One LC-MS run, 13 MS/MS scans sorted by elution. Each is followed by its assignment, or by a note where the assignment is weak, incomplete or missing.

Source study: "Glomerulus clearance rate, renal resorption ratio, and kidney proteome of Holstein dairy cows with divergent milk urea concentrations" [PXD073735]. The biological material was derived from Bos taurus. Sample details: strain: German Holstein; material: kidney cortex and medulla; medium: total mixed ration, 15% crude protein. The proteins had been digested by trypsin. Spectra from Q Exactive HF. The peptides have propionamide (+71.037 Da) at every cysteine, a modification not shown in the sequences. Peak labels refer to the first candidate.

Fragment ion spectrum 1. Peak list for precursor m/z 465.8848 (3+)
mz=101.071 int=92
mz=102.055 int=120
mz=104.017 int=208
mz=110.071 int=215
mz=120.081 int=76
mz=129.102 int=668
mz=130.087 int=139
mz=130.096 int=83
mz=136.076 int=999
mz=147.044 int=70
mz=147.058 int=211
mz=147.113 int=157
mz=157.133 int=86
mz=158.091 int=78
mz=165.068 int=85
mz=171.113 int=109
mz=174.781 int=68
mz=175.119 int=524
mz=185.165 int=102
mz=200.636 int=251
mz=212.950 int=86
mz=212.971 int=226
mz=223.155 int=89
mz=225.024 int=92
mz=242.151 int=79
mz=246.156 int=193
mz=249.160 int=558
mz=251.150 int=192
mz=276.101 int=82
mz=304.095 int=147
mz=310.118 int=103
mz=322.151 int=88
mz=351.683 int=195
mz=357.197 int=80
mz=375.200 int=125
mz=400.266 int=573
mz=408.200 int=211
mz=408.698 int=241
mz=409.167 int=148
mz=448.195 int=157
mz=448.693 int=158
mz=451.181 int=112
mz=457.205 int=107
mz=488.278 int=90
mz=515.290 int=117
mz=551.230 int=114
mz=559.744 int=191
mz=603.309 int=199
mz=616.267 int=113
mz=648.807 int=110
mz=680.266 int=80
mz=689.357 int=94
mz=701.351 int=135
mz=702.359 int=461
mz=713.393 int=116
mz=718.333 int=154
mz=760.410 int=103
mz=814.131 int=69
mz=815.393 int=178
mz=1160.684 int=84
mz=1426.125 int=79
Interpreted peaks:
175.119	y1
400.266	y3
200.636	y3^2
515.290	y4
701.351	y6
815.393	y7
408.200	y7^2
559.744	y9^2
158.091	y1-NH3
551.230	y9-NH3^2
249.160	a2
102.055	imm. E
136.076	imm. Y
408.698	y7^2 isotope
702.359	y6 isotope
First choice: LYCENADDPKR at M+1
How sure: confident

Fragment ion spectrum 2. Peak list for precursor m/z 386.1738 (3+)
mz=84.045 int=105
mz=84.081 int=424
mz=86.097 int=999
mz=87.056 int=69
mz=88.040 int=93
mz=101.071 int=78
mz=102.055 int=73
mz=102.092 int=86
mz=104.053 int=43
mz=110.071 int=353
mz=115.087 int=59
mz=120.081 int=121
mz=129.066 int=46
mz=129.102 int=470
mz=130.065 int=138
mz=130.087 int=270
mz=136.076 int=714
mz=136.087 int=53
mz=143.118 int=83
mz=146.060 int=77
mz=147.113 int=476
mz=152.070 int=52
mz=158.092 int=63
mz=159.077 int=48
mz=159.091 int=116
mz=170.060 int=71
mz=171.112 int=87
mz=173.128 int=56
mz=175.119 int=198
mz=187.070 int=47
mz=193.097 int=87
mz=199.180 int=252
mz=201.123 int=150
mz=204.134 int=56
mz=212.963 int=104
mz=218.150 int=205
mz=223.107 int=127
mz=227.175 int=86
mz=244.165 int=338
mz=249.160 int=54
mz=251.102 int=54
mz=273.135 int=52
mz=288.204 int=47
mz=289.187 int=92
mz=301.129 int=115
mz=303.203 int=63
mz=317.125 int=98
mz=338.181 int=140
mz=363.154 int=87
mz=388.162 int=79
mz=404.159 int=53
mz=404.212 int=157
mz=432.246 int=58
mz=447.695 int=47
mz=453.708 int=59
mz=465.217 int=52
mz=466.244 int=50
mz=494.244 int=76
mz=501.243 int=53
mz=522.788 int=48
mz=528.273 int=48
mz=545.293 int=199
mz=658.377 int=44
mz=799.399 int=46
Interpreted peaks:
147.113	y1
218.150	y2
289.187	y3
404.212	y4
453.708	y7^2
251.102	b2
388.162	b3
129.102	y1-H2O
130.087	y1-NH3
201.123	y2-NH3
223.107	a2
84.081	imm. K-NH3
88.040	imm. D
110.071	imm. H
136.076	imm. Y
159.091	imm. W
First choice: SYHYW[Oxidation]DAAK
How sure: possible
Runners-up: SYH[Oxidation]YWDAAK - unlikely
The peaks do not settle the modification site.

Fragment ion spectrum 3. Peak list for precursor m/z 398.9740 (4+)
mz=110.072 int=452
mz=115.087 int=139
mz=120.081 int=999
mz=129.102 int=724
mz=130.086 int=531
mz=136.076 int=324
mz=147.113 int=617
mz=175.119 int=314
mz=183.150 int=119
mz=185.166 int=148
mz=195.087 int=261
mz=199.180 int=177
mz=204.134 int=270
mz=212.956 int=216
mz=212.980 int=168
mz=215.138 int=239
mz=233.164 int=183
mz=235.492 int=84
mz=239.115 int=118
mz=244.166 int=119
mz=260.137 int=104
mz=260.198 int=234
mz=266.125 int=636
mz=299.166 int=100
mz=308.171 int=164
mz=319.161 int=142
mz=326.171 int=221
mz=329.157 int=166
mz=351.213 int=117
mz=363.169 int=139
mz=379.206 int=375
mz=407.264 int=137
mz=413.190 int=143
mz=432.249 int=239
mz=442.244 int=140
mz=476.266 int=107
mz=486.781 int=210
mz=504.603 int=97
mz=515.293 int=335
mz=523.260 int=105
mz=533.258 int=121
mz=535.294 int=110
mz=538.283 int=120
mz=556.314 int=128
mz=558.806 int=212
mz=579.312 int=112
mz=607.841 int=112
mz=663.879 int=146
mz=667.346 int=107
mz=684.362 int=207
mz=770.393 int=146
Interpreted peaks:
147.113	y1
260.198	y2
407.264	y3
204.134	y3^2
486.781	y9^2
515.293	y10^2
558.806	y11^2
663.879	y13^2
266.125	b3
379.206	b4
476.266	b5
129.102	y1-H2O
130.086	y1-NH3
351.213	a4
195.087	internal GH
308.171	internal GHL
110.072	imm. H
120.081	imm. F
First choice: AGHLPSGPRPGSAFIK at M+1
How sure: confident

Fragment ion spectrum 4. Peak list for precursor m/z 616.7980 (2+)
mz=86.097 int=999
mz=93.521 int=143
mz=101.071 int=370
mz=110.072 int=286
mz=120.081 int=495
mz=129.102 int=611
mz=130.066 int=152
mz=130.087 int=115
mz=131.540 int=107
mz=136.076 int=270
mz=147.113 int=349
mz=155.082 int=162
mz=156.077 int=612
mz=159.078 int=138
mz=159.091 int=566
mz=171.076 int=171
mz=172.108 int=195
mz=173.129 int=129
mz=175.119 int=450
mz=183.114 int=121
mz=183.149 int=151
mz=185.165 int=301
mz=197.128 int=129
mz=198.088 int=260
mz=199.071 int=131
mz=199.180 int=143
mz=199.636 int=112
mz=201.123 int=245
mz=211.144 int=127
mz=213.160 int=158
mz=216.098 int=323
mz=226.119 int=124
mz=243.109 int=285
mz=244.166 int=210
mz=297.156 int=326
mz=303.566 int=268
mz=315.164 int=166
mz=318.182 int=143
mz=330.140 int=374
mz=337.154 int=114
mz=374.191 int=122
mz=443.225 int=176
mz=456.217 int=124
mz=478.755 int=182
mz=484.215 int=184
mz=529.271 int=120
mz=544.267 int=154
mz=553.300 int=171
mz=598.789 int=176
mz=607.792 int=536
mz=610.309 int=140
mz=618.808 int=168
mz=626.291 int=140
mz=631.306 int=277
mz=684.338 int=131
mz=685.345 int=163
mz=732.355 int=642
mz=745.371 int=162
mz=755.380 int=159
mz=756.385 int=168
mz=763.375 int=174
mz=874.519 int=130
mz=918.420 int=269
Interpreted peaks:
156.077	y1
243.109	y2
330.140	y3
443.225	y4
544.267	y5
631.306	y6
732.355	y7
216.098	b2
315.164	b3
198.088	b2-H2O
199.071	b2-NH3
297.156	b3-H2O
484.215	b4-NH3
101.071	a1
607.792	precursor-H2O^2
173.129	internal IS-CO
183.114	internal IS-H2O
201.123	internal IS
86.097	imm. L/I
110.072	imm. H
159.091	imm. W
First choice: QSVWTSTISSH
How sure: confident

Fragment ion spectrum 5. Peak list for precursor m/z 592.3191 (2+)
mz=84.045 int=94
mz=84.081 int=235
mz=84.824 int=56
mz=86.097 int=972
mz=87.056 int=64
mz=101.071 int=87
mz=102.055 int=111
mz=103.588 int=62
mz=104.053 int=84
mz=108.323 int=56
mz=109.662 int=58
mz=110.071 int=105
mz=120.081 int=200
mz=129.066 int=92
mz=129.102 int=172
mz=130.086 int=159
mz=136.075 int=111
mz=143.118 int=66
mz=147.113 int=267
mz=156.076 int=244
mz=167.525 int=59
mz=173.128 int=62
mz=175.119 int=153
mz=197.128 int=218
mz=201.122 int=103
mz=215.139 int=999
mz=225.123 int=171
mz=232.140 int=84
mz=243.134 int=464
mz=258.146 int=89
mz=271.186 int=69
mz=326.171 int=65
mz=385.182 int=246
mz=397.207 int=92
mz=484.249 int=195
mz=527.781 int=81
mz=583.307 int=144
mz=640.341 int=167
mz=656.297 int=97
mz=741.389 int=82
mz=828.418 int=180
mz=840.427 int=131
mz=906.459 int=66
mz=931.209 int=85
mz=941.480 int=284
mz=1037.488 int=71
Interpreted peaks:
156.076	y1
385.182	y3
484.249	y4
640.341	y6
741.389	y7
828.418	y8
243.134	b2
225.123	b2-H2O
102.055	a1
215.139	a2
583.307	precursor-H2O^2
173.128	internal LS-CO
201.122	internal LS
258.146	internal TGV
84.045	imm. E-H2O
86.097	imm. L/I
101.071	imm. Q
110.071	imm. H
First choice: ELLSTGVVTQH
How sure: confident

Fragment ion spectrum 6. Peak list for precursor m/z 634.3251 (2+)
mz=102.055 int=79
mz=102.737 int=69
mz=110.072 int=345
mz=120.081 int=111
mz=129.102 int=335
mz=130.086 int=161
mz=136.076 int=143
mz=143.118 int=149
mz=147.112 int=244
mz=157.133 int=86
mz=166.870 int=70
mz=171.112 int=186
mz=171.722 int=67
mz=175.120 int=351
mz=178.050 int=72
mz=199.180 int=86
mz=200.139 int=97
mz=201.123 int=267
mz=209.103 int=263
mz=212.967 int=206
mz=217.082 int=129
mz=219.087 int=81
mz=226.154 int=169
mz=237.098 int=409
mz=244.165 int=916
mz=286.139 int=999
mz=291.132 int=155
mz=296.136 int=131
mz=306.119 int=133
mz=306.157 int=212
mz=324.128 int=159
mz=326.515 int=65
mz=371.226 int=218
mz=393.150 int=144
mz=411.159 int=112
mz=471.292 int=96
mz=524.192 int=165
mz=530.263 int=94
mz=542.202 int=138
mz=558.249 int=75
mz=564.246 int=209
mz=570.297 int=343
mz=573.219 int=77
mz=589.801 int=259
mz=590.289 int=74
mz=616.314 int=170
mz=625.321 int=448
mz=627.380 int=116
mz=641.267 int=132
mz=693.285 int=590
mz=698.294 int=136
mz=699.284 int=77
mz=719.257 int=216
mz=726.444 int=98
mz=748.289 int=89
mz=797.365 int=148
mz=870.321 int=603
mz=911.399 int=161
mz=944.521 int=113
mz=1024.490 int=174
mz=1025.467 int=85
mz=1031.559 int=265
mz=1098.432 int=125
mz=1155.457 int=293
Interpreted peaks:
147.112	y1
244.165	y2
471.292	y4
627.380	y6
726.444	y7
944.521	y9
1031.559	y10
237.098	b2
324.128	b3
411.159	b4
542.202	b5
641.267	b6
698.294	b7
797.365	b8
911.399	b9
1024.490	b10
129.102	y1-H2O
130.086	y1-NH3
226.154	y2-H2O
219.087	b2-H2O
306.119	b3-H2O
393.150	b4-H2O
524.192	b5-H2O
209.103	a2
296.136	a3
625.321	precursor-H2O^2
110.072	imm. H
First choice: [Formyl]-AHSSMVGVNLPK
How sure: probable

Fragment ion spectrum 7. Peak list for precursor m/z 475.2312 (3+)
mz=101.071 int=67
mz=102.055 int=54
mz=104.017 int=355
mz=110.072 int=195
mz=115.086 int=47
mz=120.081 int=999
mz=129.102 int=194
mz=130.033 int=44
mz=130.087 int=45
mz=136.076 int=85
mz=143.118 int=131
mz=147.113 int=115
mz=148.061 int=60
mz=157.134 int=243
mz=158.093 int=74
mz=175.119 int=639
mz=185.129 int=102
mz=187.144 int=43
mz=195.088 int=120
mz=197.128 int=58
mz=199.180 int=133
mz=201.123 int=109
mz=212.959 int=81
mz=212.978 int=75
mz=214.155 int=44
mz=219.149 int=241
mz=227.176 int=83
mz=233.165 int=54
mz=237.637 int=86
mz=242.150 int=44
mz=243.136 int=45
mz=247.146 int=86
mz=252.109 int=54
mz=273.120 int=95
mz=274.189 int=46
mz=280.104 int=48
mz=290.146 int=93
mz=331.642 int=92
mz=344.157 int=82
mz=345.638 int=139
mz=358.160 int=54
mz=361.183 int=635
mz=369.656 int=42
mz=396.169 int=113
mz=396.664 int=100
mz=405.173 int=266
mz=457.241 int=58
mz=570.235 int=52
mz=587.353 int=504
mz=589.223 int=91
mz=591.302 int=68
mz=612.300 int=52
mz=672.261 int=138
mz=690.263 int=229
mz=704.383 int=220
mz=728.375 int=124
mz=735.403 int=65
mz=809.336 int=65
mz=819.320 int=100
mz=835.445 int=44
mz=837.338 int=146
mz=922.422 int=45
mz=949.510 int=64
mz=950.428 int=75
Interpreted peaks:
175.119	y1
290.146	y2
361.183	y3
237.637	y4^2
587.353	y5
949.510	y8
589.223	b4
690.263	b5
345.638	b5^2
837.338	b6
950.428	b7
158.093	y1-NH3
273.120	y2-NH3
344.157	y3-NH3
457.241	y4-NH3
672.261	b5-H2O
819.320	b6-H2O
809.336	a6
922.422	a7
157.134	internal LA-CO
185.129	internal LA
199.180	internal LL-CO
227.176	internal LL
252.109	internal HN
110.072	imm. H
120.081	imm. F
136.076	imm. Y
First choice: CYHNTFLLADR
How sure: confident

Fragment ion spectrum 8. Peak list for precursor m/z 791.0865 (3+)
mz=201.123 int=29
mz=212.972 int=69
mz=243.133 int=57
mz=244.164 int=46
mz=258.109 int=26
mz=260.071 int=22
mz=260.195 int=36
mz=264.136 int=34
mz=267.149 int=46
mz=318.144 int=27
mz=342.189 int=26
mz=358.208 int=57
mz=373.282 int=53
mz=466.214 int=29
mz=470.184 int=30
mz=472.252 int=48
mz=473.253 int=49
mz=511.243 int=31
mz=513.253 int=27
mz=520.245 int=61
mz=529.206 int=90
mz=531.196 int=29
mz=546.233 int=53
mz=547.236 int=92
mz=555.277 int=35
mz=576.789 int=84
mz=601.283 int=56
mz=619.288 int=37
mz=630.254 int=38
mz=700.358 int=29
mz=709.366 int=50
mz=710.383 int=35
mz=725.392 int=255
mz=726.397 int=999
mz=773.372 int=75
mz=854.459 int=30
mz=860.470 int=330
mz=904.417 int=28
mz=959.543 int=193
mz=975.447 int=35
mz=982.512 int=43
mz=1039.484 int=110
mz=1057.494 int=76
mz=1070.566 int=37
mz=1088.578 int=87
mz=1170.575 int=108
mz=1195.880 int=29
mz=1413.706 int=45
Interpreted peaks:
244.164	y2
243.133	b2
546.233	b4
773.372	b6
904.417	b7
975.447	b8
860.470	b15^2
First choice: IEECVKMAHRAGLLPN[Deamidated]HRPK
How sure: unlikely
Runners-up: IEECVKMAHRAGLLPNHRPK at M+1 - unlikely
The 1 Da shift has two readings: isotope or deamidation.

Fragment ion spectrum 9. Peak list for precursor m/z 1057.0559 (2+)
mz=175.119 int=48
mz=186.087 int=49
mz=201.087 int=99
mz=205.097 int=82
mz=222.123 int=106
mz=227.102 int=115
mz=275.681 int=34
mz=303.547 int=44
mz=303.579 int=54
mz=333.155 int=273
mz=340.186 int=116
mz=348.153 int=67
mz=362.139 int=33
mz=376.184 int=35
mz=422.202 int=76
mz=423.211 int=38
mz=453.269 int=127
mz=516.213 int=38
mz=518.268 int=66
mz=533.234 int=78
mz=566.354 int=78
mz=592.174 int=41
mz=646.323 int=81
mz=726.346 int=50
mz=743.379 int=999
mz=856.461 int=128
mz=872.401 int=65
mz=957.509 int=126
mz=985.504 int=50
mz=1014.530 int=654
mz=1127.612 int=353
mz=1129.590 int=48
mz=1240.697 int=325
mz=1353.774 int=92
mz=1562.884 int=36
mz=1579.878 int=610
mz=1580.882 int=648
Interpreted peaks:
175.119	y1
First choice: STLLGVLTHGELDNGRGFAR
How sure: unlikely
Runners-up: LARESWELLYSLEFLDK at M+1 - unlikely
The fragments do not clearly separate these candidates.

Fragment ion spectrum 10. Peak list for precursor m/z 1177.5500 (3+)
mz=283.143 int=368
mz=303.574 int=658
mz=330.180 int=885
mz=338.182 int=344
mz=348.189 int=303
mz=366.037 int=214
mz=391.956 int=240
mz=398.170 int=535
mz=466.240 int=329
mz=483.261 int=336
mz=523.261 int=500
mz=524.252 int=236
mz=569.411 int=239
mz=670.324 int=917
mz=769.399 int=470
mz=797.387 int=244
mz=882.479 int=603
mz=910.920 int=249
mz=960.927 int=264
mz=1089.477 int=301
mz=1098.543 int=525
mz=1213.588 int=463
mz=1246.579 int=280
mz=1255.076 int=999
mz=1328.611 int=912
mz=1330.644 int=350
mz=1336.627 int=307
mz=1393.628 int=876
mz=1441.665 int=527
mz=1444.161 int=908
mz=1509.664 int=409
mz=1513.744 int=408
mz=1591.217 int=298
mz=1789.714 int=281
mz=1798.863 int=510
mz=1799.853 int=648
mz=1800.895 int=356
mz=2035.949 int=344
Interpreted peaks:
338.182	y2
466.240	y3
523.261	y4
670.324	y5
769.399	y6
882.479	y7
1098.543	y9
1213.588	y10
1328.611	y11
1798.863	y17
1393.628	y26^2
1444.161	y27^2
1509.664	y28^2
1591.217	y29^2
348.189	b3
330.180	b3-H2O
398.170	internal SFY
1799.853	y17 isotope
First choice: ISFYMTN[Deamidated]YGEEGTHVGSAAALDDTDLVFGQYR at M+2
How sure: probable

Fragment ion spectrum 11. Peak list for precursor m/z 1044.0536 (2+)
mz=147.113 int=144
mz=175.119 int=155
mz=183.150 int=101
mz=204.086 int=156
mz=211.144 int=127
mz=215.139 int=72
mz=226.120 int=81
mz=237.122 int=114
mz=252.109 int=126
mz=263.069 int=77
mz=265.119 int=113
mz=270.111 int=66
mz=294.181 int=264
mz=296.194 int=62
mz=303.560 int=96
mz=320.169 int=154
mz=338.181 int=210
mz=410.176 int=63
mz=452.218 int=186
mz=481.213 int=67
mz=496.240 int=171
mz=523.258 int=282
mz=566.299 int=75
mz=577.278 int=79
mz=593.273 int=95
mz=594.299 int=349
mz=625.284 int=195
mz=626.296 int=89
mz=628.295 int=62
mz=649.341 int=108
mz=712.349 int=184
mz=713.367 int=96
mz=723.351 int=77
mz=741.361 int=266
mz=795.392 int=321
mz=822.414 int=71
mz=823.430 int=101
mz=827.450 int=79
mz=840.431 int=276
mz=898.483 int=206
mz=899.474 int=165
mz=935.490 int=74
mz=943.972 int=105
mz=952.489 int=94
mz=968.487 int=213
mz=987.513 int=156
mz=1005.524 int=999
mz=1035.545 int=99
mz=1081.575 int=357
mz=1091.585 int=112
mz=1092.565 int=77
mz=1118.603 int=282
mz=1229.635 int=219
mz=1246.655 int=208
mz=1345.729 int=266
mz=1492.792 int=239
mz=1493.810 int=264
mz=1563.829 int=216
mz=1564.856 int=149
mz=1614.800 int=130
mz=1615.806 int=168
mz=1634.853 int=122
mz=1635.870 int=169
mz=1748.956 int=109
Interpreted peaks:
147.113	y1
294.181	y2
496.240	y4
625.284	y5
795.392	y7
1005.524	y9
1118.603	y10
1246.655	y11
1345.729	y12
1492.792	y13
1563.829	y14
1634.853	y15
1748.956	y16
338.181	b3
452.218	b4
523.258	b5
594.299	b6
741.361	b7
840.431	b8
968.487	b9
1081.575	b10
987.513	y9-H2O
1229.635	y11-NH3
320.169	b3-H2O
577.278	b6-NH3
723.351	b7-H2O
822.414	b8-H2O
566.299	a6
713.367	a7
183.150	internal LP-CO
211.144	internal LP
252.109	internal HN
410.176	internal SHNA
1635.870	y15 isotope
First choice: LSHNAAFVQLPIGLESDFK at M+1
How sure: confident

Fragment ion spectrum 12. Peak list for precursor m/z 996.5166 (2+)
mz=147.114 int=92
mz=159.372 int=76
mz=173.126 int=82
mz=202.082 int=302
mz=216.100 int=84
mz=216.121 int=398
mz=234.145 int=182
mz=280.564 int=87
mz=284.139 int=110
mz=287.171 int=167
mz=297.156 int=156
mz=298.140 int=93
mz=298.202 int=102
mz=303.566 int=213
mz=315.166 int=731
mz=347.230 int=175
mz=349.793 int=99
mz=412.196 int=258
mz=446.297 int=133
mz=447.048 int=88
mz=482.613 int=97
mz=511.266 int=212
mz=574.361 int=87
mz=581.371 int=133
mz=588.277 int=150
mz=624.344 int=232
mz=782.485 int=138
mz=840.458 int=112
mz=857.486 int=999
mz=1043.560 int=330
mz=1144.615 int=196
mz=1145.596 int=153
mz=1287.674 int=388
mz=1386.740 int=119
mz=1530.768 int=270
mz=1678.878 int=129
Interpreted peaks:
147.114	y1
234.145	y2
347.230	y3
446.297	y4
574.361	y5
857.486	y7
1043.560	y8
1144.615	y9
1287.674	y10
1386.740	y11
202.082	b2
315.166	b3
840.458	y7-NH3
297.156	b3-H2O
298.140	b3-NH3
588.277	b6-H2O
287.171	a3
284.139	internal WP
412.196	internal PWQ
511.266	internal PWQV
First choice: NSLFGSVE[Methyl]TWPWQVLSK
How sure: probable

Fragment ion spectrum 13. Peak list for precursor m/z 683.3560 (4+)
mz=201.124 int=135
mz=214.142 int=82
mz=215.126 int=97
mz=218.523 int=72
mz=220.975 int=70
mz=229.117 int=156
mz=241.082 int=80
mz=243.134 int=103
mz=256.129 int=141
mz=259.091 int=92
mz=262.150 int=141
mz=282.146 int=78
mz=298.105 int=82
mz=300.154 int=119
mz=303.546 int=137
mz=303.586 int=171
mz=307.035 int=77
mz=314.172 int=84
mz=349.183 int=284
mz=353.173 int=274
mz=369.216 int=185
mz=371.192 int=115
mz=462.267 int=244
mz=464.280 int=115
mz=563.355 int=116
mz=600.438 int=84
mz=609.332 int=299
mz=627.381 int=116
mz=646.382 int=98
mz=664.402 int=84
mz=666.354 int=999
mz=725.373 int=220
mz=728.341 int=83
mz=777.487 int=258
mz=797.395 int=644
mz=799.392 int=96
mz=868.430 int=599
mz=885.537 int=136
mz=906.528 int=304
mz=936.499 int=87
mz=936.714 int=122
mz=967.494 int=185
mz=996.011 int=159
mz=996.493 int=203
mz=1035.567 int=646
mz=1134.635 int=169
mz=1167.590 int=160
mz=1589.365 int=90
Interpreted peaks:
262.150	y2
349.183	y3
462.267	y4
609.332	y5
666.354	y6
797.395	y7
868.430	y8
967.494	y9
1167.590	y11
563.355	b6
664.402	b7
777.487	b8
906.528	b9
1035.567	b10
1134.635	b11
646.382	b7-H2O
201.124	internal LS
229.117	internal EV
241.082	internal EE-H2O
243.134	internal LE
259.091	internal EE
282.146	internal GEL-H2O
300.154	internal GEL
314.172	internal ELA
371.192	internal GELA
First choice: VPGPVLTLEEVEGELAEVAMGFLSSR at M+1
How sure: confident